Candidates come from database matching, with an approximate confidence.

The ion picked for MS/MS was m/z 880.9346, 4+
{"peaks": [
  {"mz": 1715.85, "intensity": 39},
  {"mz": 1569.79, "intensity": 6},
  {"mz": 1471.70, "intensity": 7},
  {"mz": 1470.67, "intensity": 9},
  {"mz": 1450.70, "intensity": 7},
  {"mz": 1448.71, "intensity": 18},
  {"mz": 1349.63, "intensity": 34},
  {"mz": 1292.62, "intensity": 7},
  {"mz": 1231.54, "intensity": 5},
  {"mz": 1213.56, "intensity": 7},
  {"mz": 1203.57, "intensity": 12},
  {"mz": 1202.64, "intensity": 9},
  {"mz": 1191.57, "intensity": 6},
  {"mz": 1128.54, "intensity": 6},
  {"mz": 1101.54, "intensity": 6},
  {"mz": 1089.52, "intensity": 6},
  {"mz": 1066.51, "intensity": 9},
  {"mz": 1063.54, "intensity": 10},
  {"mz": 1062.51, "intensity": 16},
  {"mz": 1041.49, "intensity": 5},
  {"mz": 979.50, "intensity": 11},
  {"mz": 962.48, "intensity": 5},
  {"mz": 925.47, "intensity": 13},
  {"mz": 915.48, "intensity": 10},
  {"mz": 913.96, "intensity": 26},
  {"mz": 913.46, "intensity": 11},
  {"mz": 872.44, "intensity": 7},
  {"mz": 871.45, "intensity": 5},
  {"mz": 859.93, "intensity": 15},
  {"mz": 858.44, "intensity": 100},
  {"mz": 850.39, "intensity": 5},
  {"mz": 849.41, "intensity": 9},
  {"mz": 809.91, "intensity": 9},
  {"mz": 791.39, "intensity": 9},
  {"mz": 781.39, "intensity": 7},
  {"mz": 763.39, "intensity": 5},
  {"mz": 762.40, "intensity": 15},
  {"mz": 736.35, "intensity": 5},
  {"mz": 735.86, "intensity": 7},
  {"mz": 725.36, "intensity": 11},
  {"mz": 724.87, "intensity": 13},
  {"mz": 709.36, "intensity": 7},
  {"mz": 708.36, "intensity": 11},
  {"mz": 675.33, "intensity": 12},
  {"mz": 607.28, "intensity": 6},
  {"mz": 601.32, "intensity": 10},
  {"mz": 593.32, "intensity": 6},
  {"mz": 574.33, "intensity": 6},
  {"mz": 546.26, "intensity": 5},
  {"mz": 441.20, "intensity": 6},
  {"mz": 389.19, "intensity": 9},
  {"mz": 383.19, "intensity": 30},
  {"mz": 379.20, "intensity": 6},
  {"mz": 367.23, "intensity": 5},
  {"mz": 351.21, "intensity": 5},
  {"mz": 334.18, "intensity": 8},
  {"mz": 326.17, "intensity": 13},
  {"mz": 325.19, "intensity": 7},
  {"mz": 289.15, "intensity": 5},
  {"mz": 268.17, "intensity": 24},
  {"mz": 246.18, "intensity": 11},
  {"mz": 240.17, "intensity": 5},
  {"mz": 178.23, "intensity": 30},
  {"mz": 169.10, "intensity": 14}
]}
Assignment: GIYPAVDPLDSTSTM(+15.99)LQPGIVGTEHYSTAQEVK
Confidence: probable, 90%
Elemental formula: C154H242N38O54S
Calculated monoisotopic mass: 3519.7079 Da
Backbone bonds with an ion: 15 of 32
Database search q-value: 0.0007
Stretches of unproven order: G1-Y3, P4-V6, D7-S11, T12-Q17, S27-T28, A29-E31, V32-K33
Peak labels:
| m/z | ion |
|---|---|
| 169.10 | int(PA) |
| 246.18 | y2 |
| 268.17 | int(PAV) |
| 326.17 | int(DPL) |
| 334.18 | b3 |
| 367.23 | int(PGIV) |
| 383.19 | int(PAVD) |
| 389.19 | int(M(+15.99)LQ) |
| 441.20 | int(DPLD) |
| 574.33 | y5 |
| 601.32 | b6 |
| 724.87 | y13++ |
| 762.40 | y7 |
| 781.39 | y14++ |
| 809.91 | y15++ |
| 858.44 | y16++ |
| 913.46 | y17-H2O++ |
| 913.96 | y17-NH3++ |
| 925.47 | y8 |
| 1062.51 | y9 |
| 1128.54 | b11 |
| 1191.57 | y10 |
| 1292.62 | y11 |
| 1349.63 | y12 |
| 1448.71 | y13 |
| 1715.85 | y16 |

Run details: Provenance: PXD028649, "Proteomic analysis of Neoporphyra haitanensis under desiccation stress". In terms of species, the sample is from Pyropia haitanensis. The sample: material: thalli; treatment: desiccation to 5% relative water content. Protease for the digest: trypsin. Measured on Orbitrap Fusion Lumos (HCD).